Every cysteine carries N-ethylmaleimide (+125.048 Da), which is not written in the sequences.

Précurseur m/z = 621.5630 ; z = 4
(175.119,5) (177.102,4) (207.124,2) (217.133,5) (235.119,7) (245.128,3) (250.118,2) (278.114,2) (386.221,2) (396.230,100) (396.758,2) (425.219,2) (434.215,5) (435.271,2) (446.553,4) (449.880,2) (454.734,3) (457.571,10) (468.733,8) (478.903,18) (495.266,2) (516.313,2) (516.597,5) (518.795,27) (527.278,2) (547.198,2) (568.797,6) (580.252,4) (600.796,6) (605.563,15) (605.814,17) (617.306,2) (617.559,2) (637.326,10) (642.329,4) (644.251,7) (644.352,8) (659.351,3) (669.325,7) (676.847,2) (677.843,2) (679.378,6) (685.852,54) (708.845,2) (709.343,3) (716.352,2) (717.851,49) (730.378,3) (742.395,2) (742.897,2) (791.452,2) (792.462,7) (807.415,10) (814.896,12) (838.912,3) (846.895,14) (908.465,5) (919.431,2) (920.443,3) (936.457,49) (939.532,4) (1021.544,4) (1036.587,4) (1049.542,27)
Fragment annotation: y1+ (175.12) | int PH-CO (207.12) | int PH (235.12) | a2+ (250.12) | b2+ (278.11) | y6++ (396.23) | b3+ (434.22) | y3+ (435.27) | y10+++ (446.55) | b7++ (468.73) | y11+++ (478.90) | y12+++ (516.60) | y8++ (527.28) | int HM(ox)FD (547.20) | y9-CH4SO++ (568.80) | y9++ (600.80) | parent-CH4SO++++ (605.56) | parent-CH4SO++++ isotope (605.81) | parent-NH3++++ (617.31) | parent-NH3++++ isotope (617.56) | y10-CH4SO++ (637.33) | b10++ (642.33) | int PHM(ox)FD (644.25) | b5+ (644.35) | y10++ (669.33) | y11-CH4SO++ (685.85) | y11-H2O++ (708.85) | y11-NH3++ (709.34) | y11++ (717.85) | y6+ (791.45) | b6+ (807.42) | y13++ (838.91) | b13++ (846.90) | a7+ (908.47) | b7-NH3+ (919.43) | y14++ (920.44) | b7+ (936.46) | a8+ (1021.54) | b8+ (1049.54)
Peptide candidates: {"NYRPLYEIPHM(ox)FDAREFLR": 0.99}
Elemental formula: C114H167N31O30S; Precursor mass error: +0.5 ppm; Share of listed intensity explained: 81%; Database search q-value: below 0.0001; From protein: Staphylococcal nuclease domain-containing protein 1 (Tudor-SN, Q9W0S7); Species: Drosophila melanogaster

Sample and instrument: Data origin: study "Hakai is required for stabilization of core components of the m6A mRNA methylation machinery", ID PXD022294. Source species: Drosophila melanogaster. Recorded for this sample: strain: S2R+; material: cells; genotype: control knockdown (lacZ dsRNA). The digest was prepared with trypsin. Fragmentation by HCD; spectra measured on Q Exactive Plus.